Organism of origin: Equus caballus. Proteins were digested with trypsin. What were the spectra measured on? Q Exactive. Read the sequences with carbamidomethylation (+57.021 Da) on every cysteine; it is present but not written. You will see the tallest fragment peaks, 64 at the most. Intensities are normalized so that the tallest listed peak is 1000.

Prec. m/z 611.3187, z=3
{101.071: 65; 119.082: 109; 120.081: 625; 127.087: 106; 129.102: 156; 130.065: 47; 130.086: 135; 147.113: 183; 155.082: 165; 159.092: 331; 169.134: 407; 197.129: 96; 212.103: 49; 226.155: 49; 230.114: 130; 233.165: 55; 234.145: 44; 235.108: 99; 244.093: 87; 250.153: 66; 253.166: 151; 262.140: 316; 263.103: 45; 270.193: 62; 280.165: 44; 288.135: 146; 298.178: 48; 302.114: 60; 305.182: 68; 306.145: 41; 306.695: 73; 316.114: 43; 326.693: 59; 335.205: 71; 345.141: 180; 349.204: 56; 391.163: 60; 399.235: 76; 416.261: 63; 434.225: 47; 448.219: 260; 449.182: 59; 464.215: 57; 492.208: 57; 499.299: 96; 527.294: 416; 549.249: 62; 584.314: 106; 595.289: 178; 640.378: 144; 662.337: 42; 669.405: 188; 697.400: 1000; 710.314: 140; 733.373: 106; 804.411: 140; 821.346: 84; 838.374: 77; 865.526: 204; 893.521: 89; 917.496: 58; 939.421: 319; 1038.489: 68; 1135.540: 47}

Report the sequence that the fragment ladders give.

Precursor m/z 611.3187, charge 3+, neutral mass 1830.934 Da.

y ions: C-terminus first, starting mass water plus a proton (19.018):
y1 147.113: +128.095 = K
y2 262.140: +115.027 = D
y3 448.219: +186.079 = W
y4 595.289: +147.070 = F
y5 710.314: +115.025 = D
y6 838.374: +128.060 = Q
y7 939.421: +101.047 = T
y8 1038.489: +99.068 = V
y9 1135.540: +97.051 = P
Last y ion to whole peptide (MH+): 696.40 = residues not identified by this step

For the b series, read from the N-terminus and start from a proton (1.007):
b2 270.193: +269.186 = a gap consistent with L/I + R
b3 399.235: +129.042 = E
b4 527.294: +128.059 = Q
b5 640.378: +113.084 = L/I
b6 697.400: +57.022 = G
b8 893.521: +196.121 = a gap consistent with P + V

Putting the steps together: {269.186}EQLGPVTQDFWDK. This is not a full sequence. Leu and Ile weigh the same, so both are written L.

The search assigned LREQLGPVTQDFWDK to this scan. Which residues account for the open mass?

269.186 = LR (calculated 269.185)
The whole peptide comes to 1830.926 Da, against 1830.934 measured.

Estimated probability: 0.99
What each peak is: 101.071 is imm Q | 120.081 is imm F | 127.087 is b2-NH3++ | 129.102 is y1-H2O | 130.086 is y1-NH3 | 147.113 is y1 | 155.082 is int. GP | 159.092 is imm W | 169.134 is int. PV-CO | 197.129 is int. PV | 212.103 is int. TQ-H2O | 230.114 is int. TQ | 235.108 is int. DF-CO | 244.093 is int. QD | 253.166 is b2-NH3 | 262.140 is y2 | 263.103 is int. DF | 270.193 is b2 | 280.165 is int. PVT-H2O | 298.178 is int. PVT | 302.114 is int. WD | 345.141 is int. TQD | 349.204 is b6++ | 391.163 is int. QDF | 399.235 is b3 | 448.219 is y3 | 449.182 is int. DFW | 492.208 is int. TQDF | 499.299 is a4 | 527.294 is b4 | 595.289 is y4 | 640.378 is b5 | 669.405 is a6 | 697.400 is b6 | 710.314 is y5 | 821.346 is y6-NH3 | 838.374 is y6 | 865.526 is a8 | 893.521 is b8 | 939.421 is y7 | 1038.489 is y8 | 1135.540 is y9
Probable co-eluting peptide: ASFLAAIDEASK/2 at m/z 611.82, with 234.145 is y2 | 305.182 is y3 | 306.145 is b3 | 434.225 is y4 | 549.249 is y5 | 662.337 is y6 | 733.373 is y7 | 804.411 is y8 | 917.496 is y9